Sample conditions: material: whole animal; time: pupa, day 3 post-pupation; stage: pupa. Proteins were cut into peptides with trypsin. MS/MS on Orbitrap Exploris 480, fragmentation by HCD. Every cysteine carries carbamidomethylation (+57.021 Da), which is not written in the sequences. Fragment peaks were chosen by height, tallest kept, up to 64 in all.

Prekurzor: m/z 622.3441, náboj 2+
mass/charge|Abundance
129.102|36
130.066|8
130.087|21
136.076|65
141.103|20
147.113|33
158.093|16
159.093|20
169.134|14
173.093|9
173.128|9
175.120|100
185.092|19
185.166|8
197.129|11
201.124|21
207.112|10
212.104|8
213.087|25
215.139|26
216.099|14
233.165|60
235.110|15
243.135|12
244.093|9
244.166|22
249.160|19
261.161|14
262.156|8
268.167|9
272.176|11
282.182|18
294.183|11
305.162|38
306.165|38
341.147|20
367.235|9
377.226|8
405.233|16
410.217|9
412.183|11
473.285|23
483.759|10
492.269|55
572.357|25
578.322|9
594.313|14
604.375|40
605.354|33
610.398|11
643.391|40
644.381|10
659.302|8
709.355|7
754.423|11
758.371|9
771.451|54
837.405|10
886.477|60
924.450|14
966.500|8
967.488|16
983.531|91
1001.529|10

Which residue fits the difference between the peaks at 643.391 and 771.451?
The step is 128.060; glutamine (Q) has residue mass 128.059 and matches it.

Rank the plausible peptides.
1) FLPDQAVNAIR - high, 99%

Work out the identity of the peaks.
175.12 → y1
473.29 → y4
572.36 → y5
643.39 → y6
771.45 → y7
886.48 → y8
983.53 → y9
492.27 → y9²⁺
261.16 → b2
158.09 → y1-NH3
754.42 → y7-NH3
966.50 → y9-NH3
483.76 → y9-NH3²⁺
233.17 → a2
341.15 → internal PDQ
412.18 → internal PDQA